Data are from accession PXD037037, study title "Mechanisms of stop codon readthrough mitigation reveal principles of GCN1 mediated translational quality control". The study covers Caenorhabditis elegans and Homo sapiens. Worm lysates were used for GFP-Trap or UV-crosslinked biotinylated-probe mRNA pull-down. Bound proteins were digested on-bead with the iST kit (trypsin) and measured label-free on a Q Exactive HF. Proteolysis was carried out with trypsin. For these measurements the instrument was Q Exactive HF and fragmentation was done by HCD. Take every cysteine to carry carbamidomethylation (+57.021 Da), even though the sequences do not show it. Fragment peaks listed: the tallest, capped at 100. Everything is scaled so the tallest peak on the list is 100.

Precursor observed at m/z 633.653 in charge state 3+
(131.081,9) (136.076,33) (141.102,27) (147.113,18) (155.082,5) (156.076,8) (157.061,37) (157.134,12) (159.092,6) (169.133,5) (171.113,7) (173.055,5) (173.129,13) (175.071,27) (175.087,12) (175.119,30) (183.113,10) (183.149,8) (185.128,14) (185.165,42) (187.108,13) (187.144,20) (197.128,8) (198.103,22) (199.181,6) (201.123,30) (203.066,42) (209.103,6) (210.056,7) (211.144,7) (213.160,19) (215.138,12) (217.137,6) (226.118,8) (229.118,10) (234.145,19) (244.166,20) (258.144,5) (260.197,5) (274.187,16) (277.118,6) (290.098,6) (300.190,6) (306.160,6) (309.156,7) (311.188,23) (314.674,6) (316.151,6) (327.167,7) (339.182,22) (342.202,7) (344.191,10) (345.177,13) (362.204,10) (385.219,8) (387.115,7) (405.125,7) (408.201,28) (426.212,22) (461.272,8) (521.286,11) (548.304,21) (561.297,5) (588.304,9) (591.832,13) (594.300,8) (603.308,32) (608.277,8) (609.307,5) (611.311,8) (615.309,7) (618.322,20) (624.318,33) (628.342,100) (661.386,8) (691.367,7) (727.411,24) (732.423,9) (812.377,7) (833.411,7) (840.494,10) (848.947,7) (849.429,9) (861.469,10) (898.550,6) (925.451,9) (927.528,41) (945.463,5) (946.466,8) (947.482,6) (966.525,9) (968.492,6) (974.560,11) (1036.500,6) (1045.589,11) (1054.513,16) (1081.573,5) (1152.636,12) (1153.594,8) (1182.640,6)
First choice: SDSDLAQHALEALSVQSK
Reliability: confident, 99%
Mods: none
Chemical formula: C79H131N23O31
Intensity explained: 23%
Bonds covered: 14 of 17
Protein: Nuclear anchorage protein 1 (anc-1, Q9N4M4)
Taxon: Caenorhabditis elegans
Measured neutral mass: 1897.937 Da
Residues whose order the peaks leave open: S1-D2, L5-Q7
Peaks accounted for: 147.11 y1+ | 175.07 a2+ | 203.07 b2+ | 234.15 y2+ | 290.10 b3+ | 300.19 internal LSV | 316.15 internal SDL | 344.19 y3-H2O+ | 345.18 y3-NH3+ | 362.20 y3+ | 387.12 b4-H2O+ | 405.13 b4+ | 408.20 internal AQHA | 461.27 y4+ | 548.30 y5+ | 591.83 y11++ | 661.39 y6+ | 732.42 y7+ | 833.41 b16++ | 848.95 y16++ | 861.47 y8+ | 974.56 y9+ | 1045.59 y10+ | 1182.64 y11+